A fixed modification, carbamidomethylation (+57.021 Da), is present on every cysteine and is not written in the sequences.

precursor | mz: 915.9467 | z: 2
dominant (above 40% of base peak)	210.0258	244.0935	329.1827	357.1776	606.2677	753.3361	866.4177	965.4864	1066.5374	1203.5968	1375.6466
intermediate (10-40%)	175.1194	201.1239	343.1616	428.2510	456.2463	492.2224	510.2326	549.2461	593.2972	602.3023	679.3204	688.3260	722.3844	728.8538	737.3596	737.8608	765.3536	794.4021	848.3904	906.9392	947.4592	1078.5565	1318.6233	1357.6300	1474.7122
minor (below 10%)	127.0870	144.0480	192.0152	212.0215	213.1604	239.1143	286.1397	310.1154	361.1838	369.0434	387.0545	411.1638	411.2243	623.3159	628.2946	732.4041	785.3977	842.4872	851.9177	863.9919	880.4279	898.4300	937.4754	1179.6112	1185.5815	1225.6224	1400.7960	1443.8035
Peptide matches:
#1 AGDIVGDHTVLFGGMGER (confidence 0.99)
Theoretical neutral mass: 1829.8730 Da; Precursor mass error: +3.2 ppm; Bond coverage: 15 of 17; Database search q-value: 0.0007
Peak annotations:
175.1194  y1
361.1838  y3
492.2224  y4
549.2461  y5
606.2677  y6
753.3361  y7
866.4177  y8
1066.5374  y10
1203.5968  y11
602.3023  y11^2
1318.6233  y12
1375.6466  y13
688.3260  y13^2
1474.7122  y14
737.8608  y14^2
794.4021  y15^2
851.9177  y16^2
880.4279  y17^2
244.0935  b3
357.1776  b4
456.2463  b5
628.2946  b7
765.3536  b8
1078.5565  b11
1225.6224  b12
1185.5815  y11-H2O
593.2972  y11-H2O^2
1357.6300  y13-H2O
679.3204  y13-H2O^2
728.8538  y14-H2O^2
785.3977  y15-H2O^2
848.3904  b9-H2O
947.4592  b10-H2O
329.1827  a4
428.2510  a5
737.3596  a8
906.9392  prec-H2O^2
201.1239  internal-TV
213.1604  internal-IV
239.1143  internal-HT
286.1397  internal-GDI
310.1154  internal-GDH
411.1638  internal-GDHT

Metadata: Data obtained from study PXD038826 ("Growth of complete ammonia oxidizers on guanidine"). The sample under study is from Candidatus Nitrospira inopinata. Protease for the digest: trypsin. Fragmentation by HCD; spectra measured on Q Exactive HF.